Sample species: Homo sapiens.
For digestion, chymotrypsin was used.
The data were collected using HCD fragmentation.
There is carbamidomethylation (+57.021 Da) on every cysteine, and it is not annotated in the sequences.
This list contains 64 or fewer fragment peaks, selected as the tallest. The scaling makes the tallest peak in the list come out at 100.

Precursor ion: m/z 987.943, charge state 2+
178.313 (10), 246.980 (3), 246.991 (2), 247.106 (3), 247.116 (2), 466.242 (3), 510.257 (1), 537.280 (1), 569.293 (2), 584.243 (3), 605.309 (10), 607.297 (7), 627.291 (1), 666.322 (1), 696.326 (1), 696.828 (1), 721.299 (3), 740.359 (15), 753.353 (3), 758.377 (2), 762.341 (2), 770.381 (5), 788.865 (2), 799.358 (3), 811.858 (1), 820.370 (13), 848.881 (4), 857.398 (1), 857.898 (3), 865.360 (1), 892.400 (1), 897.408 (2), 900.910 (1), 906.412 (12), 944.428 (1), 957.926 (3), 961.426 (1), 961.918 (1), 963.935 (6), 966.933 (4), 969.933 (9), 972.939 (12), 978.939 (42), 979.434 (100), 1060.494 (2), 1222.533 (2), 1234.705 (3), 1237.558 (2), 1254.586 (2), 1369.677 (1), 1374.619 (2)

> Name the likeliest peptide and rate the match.
SSSHGQHGSGSGRSSSRGPY
Probability: 99%

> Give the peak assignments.
584.243: b6, 666.322: y6, 696.326: y14^2+, 696.828: y14^2+ isotope, 721.299: b7, 753.353: y7, 788.865: y16^2+, 811.858: b17-NH3^2+, 820.370: b17^2+, 848.881: b18^2+, 857.398: y17^2+, 865.360: b9, 892.400: y18-NH3^2+, 897.408: b19^2+, 900.910: y18^2+, 944.428: y19^2+, 978.939: prec-H2O^2+, 979.434: prec-NH3^2+, 1222.533: b13, 1237.558: y13-NH3, 1254.586: y13, 1374.619: y14-NH3

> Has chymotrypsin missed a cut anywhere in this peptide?
Missed sites: 0.

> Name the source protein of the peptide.
Hornerin (HRNR, Q86YZ3), residues 1255 to 1274.

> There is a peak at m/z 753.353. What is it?
At m/z 753.353: y7, corresponding to the last 7 residues (SSSRGPY), charge 1+.

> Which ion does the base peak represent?
The m/z 979.434 peak is prec-NH3^2+, meaning the whole peptide after loss of ammonia.